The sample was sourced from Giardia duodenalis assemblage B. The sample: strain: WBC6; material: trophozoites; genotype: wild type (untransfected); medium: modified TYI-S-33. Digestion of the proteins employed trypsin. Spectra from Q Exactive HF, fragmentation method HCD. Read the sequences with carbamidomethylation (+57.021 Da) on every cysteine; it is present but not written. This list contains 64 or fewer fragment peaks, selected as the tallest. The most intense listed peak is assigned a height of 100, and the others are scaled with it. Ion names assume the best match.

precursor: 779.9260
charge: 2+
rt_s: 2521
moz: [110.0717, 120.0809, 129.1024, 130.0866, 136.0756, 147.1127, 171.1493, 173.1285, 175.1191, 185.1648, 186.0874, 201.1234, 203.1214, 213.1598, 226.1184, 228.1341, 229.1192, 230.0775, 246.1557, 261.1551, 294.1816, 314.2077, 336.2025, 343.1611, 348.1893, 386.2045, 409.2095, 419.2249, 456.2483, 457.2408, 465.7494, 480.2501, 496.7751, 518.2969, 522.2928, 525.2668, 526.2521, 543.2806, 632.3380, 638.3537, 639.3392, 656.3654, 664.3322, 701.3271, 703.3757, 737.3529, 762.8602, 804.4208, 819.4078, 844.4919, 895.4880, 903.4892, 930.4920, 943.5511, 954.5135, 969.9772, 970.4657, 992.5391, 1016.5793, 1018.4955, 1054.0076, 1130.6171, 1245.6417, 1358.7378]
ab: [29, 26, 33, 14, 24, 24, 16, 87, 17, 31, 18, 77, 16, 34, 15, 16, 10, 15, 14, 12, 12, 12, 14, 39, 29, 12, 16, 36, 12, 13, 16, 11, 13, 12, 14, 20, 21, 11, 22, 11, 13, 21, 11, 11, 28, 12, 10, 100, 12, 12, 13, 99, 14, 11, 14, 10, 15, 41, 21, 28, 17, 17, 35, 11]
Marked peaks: 147.1127 = y1+ +K, 261.1551 = y2+ +N, 348.1893 = y3+ +S, 419.2249 = y4+ +A, 518.2969 = y5+ +V, 632.3380 = y6+ +N, 703.3757 = y7+ +A, 804.4208 = y8+ +T, 903.4892 = y9+ +V, 1016.5793 = y10+ +L, 1130.6171 = y11+ +N, 1245.6417 = y12+ +D, 1358.7378 = y13+ +I, 201.1234 = b2+ +SI, 314.2077 = b3+ +I, 543.2806 = b5+ +DN, 656.3654 = b6+ +L, 129.1024 = y1-H2O+, 130.0866 = y1-NH3+, 525.2668 = b5-H2O+, 526.2521 = b5-NH3+, 638.3537 = b6-H2O+, 639.3392 = b6-NH3+, 173.1285 = a2+, 185.1648 = LV-CO internal, 186.0874 = AN internal, 213.1598 = LV internal, 228.1341 = NL internal, 229.1192 = ID internal, 230.0775 = DN internal, 343.1611 = IDN internal, 386.2045 = VTAN internal, 456.2483 = IIDN internal
Ranking:
1) SIIDNLVTANVASNK - 99%
Precursor mass error: +0.8 ppm
From protein: Chromosome segregation protein SMC/ coiled-coil protein (QR46_4675, A0A132NNJ6)
Measured neutral mass: 1557.837 Da